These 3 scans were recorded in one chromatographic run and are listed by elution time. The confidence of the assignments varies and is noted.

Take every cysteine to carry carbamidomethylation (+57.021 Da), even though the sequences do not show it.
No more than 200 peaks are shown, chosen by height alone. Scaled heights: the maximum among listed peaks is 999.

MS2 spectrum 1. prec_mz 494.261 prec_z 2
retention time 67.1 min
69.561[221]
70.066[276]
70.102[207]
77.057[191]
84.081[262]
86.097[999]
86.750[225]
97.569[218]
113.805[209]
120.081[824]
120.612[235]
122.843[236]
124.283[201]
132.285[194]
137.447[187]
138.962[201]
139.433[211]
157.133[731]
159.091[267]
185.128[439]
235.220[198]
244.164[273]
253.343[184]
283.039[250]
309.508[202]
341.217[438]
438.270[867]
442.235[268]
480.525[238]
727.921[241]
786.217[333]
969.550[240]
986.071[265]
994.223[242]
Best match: [Acetyl]-SSFSVPPPK - 90%
Modified residues: acetylation on the N-terminus | Theoretical neutral mass: 986.5073 Da | Cleavages seen: 3 of 8 | Source protein: Alanine--glyoxylate aminotransferase (AGXT, A0A671VS72) | Residues whose order the peaks leave open: S1-V5, P8-K9
Fragment matches: 244.164: y2; 341.217: y3; 438.270: y4; 70.066: P immonium; 84.081: K-NH3 immonium; 120.081: F immonium

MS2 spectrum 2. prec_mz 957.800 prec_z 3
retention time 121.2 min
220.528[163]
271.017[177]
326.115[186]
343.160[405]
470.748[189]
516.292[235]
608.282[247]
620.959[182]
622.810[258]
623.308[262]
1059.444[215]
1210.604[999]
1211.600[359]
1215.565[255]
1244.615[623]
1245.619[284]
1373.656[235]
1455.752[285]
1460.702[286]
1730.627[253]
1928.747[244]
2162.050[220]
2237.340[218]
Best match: RPYVPTEDEQMAPLPPNPFSELSEK - 60% or other - 40%
Fragment matches: 1244.615: y11; 622.810: y11 2+; 516.292: b4; 1215.565: b10; 608.282: b10 2+; 2162.050: b19-H2O; 623.308: y11 2+ 13C; 1245.619: y11 13C

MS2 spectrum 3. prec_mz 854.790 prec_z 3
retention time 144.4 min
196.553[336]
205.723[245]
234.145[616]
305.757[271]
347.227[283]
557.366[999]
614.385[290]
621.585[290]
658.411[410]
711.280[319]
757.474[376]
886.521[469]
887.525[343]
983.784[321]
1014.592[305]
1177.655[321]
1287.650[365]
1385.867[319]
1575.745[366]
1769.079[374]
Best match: LKPNPELMFTDVYQEVTPLLSK - 90%
Modified residues: none | Theoretical neutral mass: 2561.3451 Da | Cleavages seen: 8 of 21 | Source protein: 2-oxoisovalerate dehydrogenase subunit alpha (BCKDHA, A0A671XLX9) | Residues whose order the peaks leave open: L1-V12, P18-L19, S21-K22
Fragment matches: 234.145: y2; 347.227: y3; 557.366: y5; 658.411: y6; 757.474: y7; 886.521: y8; 1014.592: y9; 1177.655: y10; 887.525: y8 13C

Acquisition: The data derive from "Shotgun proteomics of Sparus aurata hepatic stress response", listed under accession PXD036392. Source species: Sparus aurata. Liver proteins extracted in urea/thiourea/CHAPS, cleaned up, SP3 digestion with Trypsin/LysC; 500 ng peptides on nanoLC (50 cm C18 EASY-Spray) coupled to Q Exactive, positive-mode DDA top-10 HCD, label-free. Sample details: material: liver; trial: net handling; time: 45 days. Digestion protease: trypsin. The data come from Q Exactive.